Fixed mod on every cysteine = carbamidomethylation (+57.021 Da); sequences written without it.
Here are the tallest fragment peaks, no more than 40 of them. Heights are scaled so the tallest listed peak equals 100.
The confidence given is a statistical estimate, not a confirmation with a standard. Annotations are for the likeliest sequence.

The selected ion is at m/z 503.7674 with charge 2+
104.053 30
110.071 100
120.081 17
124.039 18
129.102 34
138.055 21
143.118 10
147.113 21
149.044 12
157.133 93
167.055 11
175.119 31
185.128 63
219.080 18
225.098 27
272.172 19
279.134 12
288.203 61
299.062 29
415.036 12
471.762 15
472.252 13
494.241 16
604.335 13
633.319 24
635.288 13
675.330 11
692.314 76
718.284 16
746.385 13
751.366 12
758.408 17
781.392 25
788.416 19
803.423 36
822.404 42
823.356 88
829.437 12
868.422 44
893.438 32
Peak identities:
y1 +K: 147.11
y6: 604.34
y7 +M(ox): 751.37
y8 +A: 822.40
y9 +A: 893.44
b2 +IA: 185.13
y1-H2O: 129.10
y8-CH4SO: 758.41
y9-CH4SO: 829.44
a2: 157.13
imm. M: 104.05
Top hit: IAAM(ox)ESAGIK (very strong)
Chemical formula: C42H75N11O15S | Mass error: +3.7 ppm | Intensity explained: 31% | Neutral mass: 1005.520 Da | Order not fixed by the main ion series: E5-I9

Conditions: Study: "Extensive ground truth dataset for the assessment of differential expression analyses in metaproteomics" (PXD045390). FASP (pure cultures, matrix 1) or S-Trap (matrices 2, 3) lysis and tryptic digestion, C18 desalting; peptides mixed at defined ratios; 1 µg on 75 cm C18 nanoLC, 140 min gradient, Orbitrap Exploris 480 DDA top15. Proteins were cut into peptides with trypsin. Spectra from Orbitrap Exploris 480, fragmentation method HCD.